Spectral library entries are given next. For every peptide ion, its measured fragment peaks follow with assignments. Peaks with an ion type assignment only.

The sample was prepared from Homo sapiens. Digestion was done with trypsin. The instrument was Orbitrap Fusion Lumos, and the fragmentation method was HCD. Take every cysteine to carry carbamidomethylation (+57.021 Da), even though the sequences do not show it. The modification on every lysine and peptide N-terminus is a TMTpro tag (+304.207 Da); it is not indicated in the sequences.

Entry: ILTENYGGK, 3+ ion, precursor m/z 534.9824
(136.076 824) = Imm-Y
(193.097 17) = internal YG-CO
(203.102 29) = internal TE-CO
(213.086 29) = internal TE-H2O
(221.092 24) = internal YG
(226.082 82) = internal EN-H2O
(226.163 37) = y1^2
(231.097 50) = internal TE
(244.092 34) = internal EN
(250.118 86) = internal NY-CO
(254.674 24) = y2^2
(278.113 26) = internal NY
(305.214 114) = whole tag
(345.140 29) = internal TEN
(364.717 16) = y4^2
(390.304 109) = a1
(418.299 512) = b1
(451.320 252) = y1
(490.331 14) = y2-H2O
(503.388 17) = a2
(508.342 774) = y2
(531.383 484) = b2
(547.353 19) = y3-H2O
(565.363 999) = y3
(604.436 21) = a3
(614.420 227) = b3-H2O
(632.431 311) = b3
(728.427 101) = y4
(733.478 46) = a4
(743.463 57) = b4-H2O
(761.473 337) = b4
(825.443 35) = y5-NH3
(842.469 22) = y5
(847.521 70) = a5
(857.505 23) = b5-H2O
(858.498 25) = b5-NH3
(875.516 439) = b5
(954.487 14) = y6-NH3
Match probability: 99%